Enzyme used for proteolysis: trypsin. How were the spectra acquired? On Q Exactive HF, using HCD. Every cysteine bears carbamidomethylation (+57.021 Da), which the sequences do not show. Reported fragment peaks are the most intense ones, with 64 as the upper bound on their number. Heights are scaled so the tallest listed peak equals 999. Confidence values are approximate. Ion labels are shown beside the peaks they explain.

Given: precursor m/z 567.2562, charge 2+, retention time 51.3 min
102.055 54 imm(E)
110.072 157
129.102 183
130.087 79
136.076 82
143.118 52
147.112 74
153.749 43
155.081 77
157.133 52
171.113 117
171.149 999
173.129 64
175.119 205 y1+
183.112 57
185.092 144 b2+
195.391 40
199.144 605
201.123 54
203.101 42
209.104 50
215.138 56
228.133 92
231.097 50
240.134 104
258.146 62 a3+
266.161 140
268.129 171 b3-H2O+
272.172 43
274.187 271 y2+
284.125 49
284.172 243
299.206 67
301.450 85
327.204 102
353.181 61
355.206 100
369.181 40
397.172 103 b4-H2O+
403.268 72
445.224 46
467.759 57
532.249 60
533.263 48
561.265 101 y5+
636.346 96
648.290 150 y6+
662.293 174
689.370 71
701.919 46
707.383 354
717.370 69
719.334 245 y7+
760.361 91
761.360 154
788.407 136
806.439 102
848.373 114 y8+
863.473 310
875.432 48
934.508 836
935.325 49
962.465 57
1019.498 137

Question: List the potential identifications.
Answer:
1. [Acetyl]-AATEASGDDVR (99%)

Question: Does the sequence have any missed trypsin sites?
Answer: None.